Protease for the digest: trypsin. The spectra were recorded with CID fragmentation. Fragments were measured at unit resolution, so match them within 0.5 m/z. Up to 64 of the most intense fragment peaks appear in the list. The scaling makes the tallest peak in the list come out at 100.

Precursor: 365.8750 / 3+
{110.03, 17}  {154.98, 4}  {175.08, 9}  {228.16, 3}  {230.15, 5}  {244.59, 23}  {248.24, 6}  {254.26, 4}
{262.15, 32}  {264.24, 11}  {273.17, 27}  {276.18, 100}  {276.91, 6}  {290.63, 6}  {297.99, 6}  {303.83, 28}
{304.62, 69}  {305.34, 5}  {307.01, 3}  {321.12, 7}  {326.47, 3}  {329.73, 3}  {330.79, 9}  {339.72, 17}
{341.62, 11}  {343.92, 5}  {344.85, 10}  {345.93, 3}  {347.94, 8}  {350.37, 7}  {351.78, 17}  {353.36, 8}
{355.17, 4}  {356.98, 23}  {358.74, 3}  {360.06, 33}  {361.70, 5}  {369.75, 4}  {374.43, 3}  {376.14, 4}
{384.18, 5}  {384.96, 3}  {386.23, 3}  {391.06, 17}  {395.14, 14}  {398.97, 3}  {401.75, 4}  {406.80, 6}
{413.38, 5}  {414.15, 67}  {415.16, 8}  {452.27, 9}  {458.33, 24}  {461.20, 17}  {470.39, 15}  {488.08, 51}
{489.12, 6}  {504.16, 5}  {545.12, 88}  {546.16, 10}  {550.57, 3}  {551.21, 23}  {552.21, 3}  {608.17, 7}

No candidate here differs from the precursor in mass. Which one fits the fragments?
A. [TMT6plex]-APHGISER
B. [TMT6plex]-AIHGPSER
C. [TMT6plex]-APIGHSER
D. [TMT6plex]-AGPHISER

Option: B; peptide: [TMT6plex]-AIHGPSER. Totals of matched b and y ions: 6 for A, 15 for B, 6 for C and 8 for D.

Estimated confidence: almost certain
Peak annotations: [(110.03, "Imm-H"), (175.08, "y1"), (244.59, "y4^2"), (273.17, "y5^2 or a1"), (276.18, "b3^2"), (304.62, "b4^2"), (341.62, "y6^2"), (360.06, "p-H2O^3"), (386.23, "a2"), (391.06, "y3"), (414.15, "b2"), (415.16, "b2+i"), (452.27, "b7-H2O^2"), (461.20, "b7^2"), (488.08, "y4"), (489.12, "y4+i"), (545.12, "y5"), (546.16, "y5+i"), (551.21, "b3"), (552.21, "b3+i"), (608.17, "b4")]